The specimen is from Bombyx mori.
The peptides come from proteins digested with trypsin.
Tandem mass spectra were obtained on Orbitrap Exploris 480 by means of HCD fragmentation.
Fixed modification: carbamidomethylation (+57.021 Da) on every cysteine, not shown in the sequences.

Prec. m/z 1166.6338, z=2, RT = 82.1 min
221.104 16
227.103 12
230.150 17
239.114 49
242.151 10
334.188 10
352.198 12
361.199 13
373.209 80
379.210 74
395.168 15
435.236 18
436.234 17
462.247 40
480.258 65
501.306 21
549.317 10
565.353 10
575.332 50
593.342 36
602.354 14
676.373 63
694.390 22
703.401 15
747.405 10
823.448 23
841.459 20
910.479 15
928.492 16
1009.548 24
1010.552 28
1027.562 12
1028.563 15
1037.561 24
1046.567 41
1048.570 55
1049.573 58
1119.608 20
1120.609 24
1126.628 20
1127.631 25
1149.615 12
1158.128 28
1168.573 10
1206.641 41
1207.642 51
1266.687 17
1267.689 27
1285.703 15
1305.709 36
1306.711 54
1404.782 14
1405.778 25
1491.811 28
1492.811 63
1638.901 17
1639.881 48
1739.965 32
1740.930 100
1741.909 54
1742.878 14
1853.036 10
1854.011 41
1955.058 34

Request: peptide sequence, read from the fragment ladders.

In neutral form, the 2+ precursor at m/z 1166.6338 has a mass of 2331.253 Da.

y series, reading in from the C-terminus, initial value water plus a proton (19.018):
y? 373.209: +354.191 = a gap, left open
y? 501.306: +128.097 = K
y? 602.354: +101.048 = T
y? 703.401: +101.047 = T
y? 1048.570: +345.169 = a gap, left open
y? 1119.608: +71.038 = A
y? 1206.641: +87.033 = S
y? 1305.709: +99.068 = V
y? 1404.782: +99.073 = V
y? 1491.811: +87.029 = S
The whole peptide (MH+) lies 840.45 above the last y ion, matching a gap, left open

b ions in order from the N-terminus, measured from a proton (1.007):
b2 242.151: +241.144 = tentatively L/I + Q, order unknown
b3 379.210: +137.059 = H
b4 480.258: +101.048 = T
b5 593.342: +113.084 = L/I
b6 694.390: +101.048 = T
b7 841.459: +147.069 = F
b8 928.492: +87.033 = S
b9 1027.562: +99.070 = V
b10 1126.628: +99.066 = V

Putting the steps together: <241.144>HTLTFSVVSA<345.169>TTK<354.191>. This is not a full sequence. Each L may be isoleucine.

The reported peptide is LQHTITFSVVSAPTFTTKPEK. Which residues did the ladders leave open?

LQ weighs 241.143, for the gap of 241.144.
PTF weighs 345.169, for the gap of 345.169.
PEK weighs 354.190, for the gap of 354.191.
Calculated mass 2331.247 Da; observed 2331.253 Da.

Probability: 99%
What each peak is:
373.209,y3
379.210,b3
480.258,b4
676.373,internal-PTFTTK
1049.573,y9 M+1
1048.570,y9
1306.711,y12 M+1
1207.642,y11 M+1
575.332,b5-H2O
239.114,internal-HT
1206.641,y11
462.247,b4-H2O
1305.709,y12
593.342,b5
1010.552,b9-H2O M+1
1491.811,y14
1158.128,prec-NH3²⁺
1127.631,b10 M+1
1009.548,b9-H2O
1120.609,y10 M+1
823.448,b7-H2O
694.390,b6
501.306,y4
1126.628,b10
1119.608,y10
841.459,b7
1266.687,b12-H2O
230.150,internal-TK
221.104,internal-HT-H2O
928.492,b8
910.479,b8-H2O
703.401,y6
1028.563,b9 M+1
1404.782,y13
602.354,y5
361.199,b3-H2O
352.198,internal-HTI
227.103,internal-PE
1027.562,b9
242.151,b2
334.188,internal-HTI-H2O